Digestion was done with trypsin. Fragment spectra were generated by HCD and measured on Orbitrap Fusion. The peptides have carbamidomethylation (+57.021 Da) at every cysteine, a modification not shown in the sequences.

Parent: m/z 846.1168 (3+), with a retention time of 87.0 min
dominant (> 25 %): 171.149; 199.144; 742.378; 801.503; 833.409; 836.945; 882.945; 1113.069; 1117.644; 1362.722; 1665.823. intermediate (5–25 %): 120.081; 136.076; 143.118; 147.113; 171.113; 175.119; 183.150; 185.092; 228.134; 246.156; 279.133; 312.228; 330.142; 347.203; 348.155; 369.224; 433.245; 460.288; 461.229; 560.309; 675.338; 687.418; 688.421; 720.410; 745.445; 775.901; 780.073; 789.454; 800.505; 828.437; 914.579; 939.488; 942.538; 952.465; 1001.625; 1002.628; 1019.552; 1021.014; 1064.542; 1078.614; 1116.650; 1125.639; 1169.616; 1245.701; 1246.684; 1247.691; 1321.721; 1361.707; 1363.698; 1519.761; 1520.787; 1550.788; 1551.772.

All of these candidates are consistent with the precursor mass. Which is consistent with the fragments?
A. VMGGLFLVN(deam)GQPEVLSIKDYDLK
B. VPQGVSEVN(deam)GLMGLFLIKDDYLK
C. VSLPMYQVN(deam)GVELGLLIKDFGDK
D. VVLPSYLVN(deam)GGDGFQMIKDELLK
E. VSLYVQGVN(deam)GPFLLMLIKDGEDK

D: VVLPSYLVN(deam)GGDGFQMIKDELLK. The counts of b and y ions that match are 1 for A, 1 for B, 1 for C, 16 for D and 1 for E.

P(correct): 0.98
Interpreted peaks: 147.113 -> y1+; 745.445 -> y6+; 1117.644 -> y9+; 1321.721 -> y11+; 1550.788 -> y14+; 775.901 -> y14++; 1665.823 -> y15+; 833.409 -> y15++; 882.945 -> y16++; 939.488 -> y17++; 1021.014 -> y18++; 1064.542 -> y19++; 1113.069 -> y20++; 742.378 -> y20+++; 1169.616 -> y21++; 780.073 -> y21+++; 199.144 -> b2+; 312.228 -> b3+; 1246.684 -> y10-H2O+; 1247.691 -> y10-NH3+; 171.149 -> a2+; 185.092 -> PS internal; 330.142 -> PSY-H2O internal; 348.155 -> PSY internal; 560.309 -> PSYLV internal; 675.338 -> PSYLVN(deam) internal; 120.081 -> imm(F); 136.076 -> imm(Y)